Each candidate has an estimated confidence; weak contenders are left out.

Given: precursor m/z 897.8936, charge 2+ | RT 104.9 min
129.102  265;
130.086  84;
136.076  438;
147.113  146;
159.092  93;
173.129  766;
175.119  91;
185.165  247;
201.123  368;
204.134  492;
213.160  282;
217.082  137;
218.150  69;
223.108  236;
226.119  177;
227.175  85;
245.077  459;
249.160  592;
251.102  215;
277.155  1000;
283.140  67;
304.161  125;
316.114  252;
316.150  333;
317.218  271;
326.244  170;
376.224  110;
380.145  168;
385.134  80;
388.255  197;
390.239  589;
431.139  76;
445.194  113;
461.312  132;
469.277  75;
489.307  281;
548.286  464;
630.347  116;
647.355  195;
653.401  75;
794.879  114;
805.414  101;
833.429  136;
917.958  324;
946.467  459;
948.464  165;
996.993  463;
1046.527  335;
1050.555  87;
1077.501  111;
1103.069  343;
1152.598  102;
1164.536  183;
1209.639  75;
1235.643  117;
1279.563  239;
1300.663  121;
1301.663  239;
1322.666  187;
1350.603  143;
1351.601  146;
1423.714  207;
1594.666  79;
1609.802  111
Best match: SLDEADSEDWVC(+57.02)ALGK (99%)
Elemental formula: C75H115N19O30S
Monoisotopic mass: 1793.7778 Da
Bonds covered: 14 of 15
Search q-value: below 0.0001
From protein: Maestro heat-like repeat-containing protein family member 1 (NEMVEDRAFT_v1g89449, A7RPZ1)
Labelled peaks: y1 +K 147.11, y2 +G 204.13, y3 +L 317.22, y4 +A 388.26, y5 +C(+57.02) 548.29, y6 +V 647.36, y7 +W 833.43, y8 +D 948.46, y9 +E 1077.50, y10 +S 1164.54, y11 +D 1279.56, y12 +A 1350.60, y14 +DE 1594.67, b2 +SL 201.12, b3 +D 316.15, b4 +E 445.19, y1-H2O 129.10, y1-NH3 130.09, a2 173.13, int(DEA) 316.11, int(DEAD) 431.14, imm(W) 159.09, y12 M+1 1351.60

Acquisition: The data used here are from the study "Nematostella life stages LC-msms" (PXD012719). Origin (species): Nematostella vectensis. Digestion was done with trypsin. Precursors were fragmented using HCD; instrument: Q Exactive.